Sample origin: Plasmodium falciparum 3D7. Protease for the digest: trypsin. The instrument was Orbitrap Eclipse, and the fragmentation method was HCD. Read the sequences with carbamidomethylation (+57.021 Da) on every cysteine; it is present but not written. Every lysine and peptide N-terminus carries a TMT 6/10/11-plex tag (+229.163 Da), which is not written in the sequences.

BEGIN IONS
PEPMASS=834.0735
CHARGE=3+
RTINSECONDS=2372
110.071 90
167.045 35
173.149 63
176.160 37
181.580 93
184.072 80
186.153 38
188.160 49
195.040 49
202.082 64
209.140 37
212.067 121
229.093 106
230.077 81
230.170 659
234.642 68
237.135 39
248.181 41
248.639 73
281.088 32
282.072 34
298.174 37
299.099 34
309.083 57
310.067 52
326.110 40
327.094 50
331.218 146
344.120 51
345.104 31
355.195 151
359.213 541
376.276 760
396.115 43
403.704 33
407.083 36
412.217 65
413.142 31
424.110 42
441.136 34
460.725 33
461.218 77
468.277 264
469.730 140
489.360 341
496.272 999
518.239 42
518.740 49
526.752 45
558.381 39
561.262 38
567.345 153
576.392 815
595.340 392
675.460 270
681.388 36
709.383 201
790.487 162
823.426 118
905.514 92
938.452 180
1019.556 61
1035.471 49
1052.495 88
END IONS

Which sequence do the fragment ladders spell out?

Taking the precursor at m/z 834.0735 with its charge of 3+, we get a neutral mass of 2499.199 Da.

Start at 19.018 (water plus a proton) and follow the y series from the C-terminus:
y1 376.276: +357.258 = K(+229.16)
y2 489.360: +113.084 = L/I
y3 576.392: +87.032 = S
y4 675.460: +99.068 = V
y5 790.487: +115.027 = D
y6 905.514: +115.027 = D
y7 1019.556: +114.042 = N
Whole peptide (MH+) minus the last y ion: 1480.65 = an open gap

b series | from N-terminus | start H+ (1.007):
b1 359.213: +358.206 = E with the terminal +229.16
b2 496.272: +137.059 = H
b3 595.340: +99.068 = V
b4 709.383: +114.043 = N
b5 823.426: +114.043 = N
b6 938.452: +115.026 = D
b7 1052.495: +114.043 = N

Joining the ladders at b 1052.495 and y 1019.556: 429.16 = an open gap

From these steps alone: EHVNNDN[gap 429.16]NDDVSLK. Mass does not tell L from I, so L stands for either.

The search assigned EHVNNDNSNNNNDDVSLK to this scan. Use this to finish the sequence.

Gap 429.16 -> SNNN (429.161)
Its calculated mass is 2499.199 Da, and the precursor gives 2499.199.

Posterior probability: 99%
Marked peaks: [(496.272, "b2"), (576.392, "y3"), (376.276, "y1"), (230.170, "intact tag"), (359.213, "b1"), (595.340, "b3"), (489.360, "y2"), (675.460, "y4"), (468.277, "a2"), (709.383, "b4"), (938.452, "b6"), (790.487, "y5"), (567.345, "a3"), (355.195, "b4 2+"), (331.218, "a1"), (469.730, "b6 2+"), (823.426, "b5"), (229.093, "int. NN"), (905.514, "y6"), (110.071, "H immonium"), (1052.495, "b7"), (230.077, "int. ND"), (184.072, "int. NS-H2O"), (461.218, "b6-NH3 2+"), (248.639, "b2 2+"), (412.217, "b5 2+"), (202.082, "int. NS"), (1019.556, "y7"), (344.120, "int. NND"), (1035.471, "b7-NH3"), (518.740, "b7-NH3 2+ isotope"), (526.752, "b7 2+"), (518.239, "b7-NH3 2+"), (237.135, "int. HV"), (558.381, "y3-H2O"), (561.262, "b8-H2O 2+"), (209.140, "int. HV-CO"), (298.174, "b3 2+"), (681.388, "a4"), (460.725, "b6-H2O 2+"), (403.704, "b5-NH3 2+"), (345.104, "int. NDD")]